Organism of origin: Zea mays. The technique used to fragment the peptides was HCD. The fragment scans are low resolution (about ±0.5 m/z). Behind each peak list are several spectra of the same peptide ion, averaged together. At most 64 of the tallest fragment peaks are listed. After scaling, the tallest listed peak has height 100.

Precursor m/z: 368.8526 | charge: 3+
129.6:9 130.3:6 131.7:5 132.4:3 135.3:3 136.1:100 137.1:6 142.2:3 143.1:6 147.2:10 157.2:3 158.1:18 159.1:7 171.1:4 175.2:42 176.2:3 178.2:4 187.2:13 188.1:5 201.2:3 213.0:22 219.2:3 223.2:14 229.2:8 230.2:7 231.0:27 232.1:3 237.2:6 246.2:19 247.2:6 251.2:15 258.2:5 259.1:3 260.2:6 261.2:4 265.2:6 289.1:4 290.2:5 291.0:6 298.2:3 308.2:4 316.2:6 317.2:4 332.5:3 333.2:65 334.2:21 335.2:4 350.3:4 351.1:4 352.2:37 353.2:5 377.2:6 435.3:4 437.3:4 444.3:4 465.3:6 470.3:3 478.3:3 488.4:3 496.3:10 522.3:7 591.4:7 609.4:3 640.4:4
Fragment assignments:
175.2,y1
246.2,y2
333.2,y3
496.3,y4
640.4,y6
352.2,b3
465.3,b4
522.3,b5
609.4,b6
158.1,y1-17
478.3,y4-18
187.2,a2
136.1,immonium Y
353.2,b3+i
Proposed peptide: DVHLGSYSAR
Reliability: secure, 99%
PTMs: none